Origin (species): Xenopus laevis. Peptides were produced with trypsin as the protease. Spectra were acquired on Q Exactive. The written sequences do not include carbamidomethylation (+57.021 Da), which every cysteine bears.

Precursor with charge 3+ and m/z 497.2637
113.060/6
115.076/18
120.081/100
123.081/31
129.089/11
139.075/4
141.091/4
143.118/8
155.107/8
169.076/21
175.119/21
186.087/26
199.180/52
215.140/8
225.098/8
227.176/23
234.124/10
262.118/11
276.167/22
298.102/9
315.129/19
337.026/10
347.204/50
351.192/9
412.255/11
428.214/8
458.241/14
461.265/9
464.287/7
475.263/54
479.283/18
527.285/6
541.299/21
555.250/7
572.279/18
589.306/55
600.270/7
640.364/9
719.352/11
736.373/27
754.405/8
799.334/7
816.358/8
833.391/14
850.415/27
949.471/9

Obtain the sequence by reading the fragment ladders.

The precursor ion at m/z 497.2637 carries charge 3+, so its neutral mass is 1488.769 Da.

y ladder, read from the C-terminal end, beginning with water plus a proton (19.018):
y1 175.119: +156.101 = R
y2 276.167: +101.048 = T
y3 347.204: +71.037 = A
y4 475.263: +128.059 = Q
y5 589.306: +114.043 = N
y6 736.373: +147.067 = F
y7 850.415: +114.042 = N
The gap from the last y ion to the whole peptide (MH+) is 639.36, which corresponds to a gap, left open

Reading from the N-terminal end, the b series starts at a proton (1.007):
b2 227.176: +226.169 = perhaps L/I + L/I
b4 412.255: +185.079 = a mass that would fit A + N, or G + Q
b5 541.299: +129.044 = E
b6 640.364: +99.065 = V
b7 754.405: +114.041 = N

Together the steps give {226.169}{185.079}EVNFNQATR, with each open stretch written as its mass.

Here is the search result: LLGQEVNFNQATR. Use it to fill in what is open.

226.169 = LL (calculated 226.168)
185.079 = GQ (calculated 185.080)
Calculated mass 1488.768 Da; observed 1488.769 Da.

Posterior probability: 99%
Identified fragments:
175.119 y1
276.167 y2
347.204 y3
475.263 y4
589.306 y5
736.373 y6
850.415 y7
227.176 b2
412.255 b4
541.299 b5
640.364 b6
754.405 b7
458.241 y4-NH3
572.279 y5-NH3
719.352 y6-NH3
833.391 y7-NH3
199.180 a2
186.087 int. GQ
234.124 int. NF-CO
262.118 int. NF
315.129 int. GQE
428.214 int. LGQE
120.081 imm F